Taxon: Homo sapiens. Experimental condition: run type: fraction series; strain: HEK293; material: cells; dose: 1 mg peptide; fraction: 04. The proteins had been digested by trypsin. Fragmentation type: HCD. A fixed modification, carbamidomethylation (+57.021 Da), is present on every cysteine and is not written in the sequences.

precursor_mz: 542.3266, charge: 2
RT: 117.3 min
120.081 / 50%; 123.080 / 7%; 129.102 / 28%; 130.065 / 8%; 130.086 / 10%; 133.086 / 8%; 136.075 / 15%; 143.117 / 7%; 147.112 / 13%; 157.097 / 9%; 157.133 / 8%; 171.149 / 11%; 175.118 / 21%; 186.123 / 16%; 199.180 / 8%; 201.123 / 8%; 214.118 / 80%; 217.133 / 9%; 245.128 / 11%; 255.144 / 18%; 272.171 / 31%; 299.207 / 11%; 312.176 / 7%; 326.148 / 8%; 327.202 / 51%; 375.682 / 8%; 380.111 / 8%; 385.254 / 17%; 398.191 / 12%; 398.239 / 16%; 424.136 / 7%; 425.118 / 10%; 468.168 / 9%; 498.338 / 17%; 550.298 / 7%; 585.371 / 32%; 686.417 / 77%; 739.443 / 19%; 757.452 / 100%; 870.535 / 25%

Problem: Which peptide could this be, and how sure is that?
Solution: [Carbamyl]-GLLATSLLPR
Conf.: 0.99

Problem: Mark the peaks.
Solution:
175.118	y1
186.123	a2
201.123	internal-SL
214.118	b2
255.144	y2-NH3
272.171	y2
299.207	a3
327.202	b3
385.254	y3
398.239	b4
498.338	y4
585.371	y5
686.417	y6
739.443	y7-H2O
757.452	y7
870.535	y8

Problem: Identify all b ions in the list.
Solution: b2, b3 and b4.

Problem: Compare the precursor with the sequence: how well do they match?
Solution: The calculated m/z comes out at 542.3297, for an error of -5.7 ppm.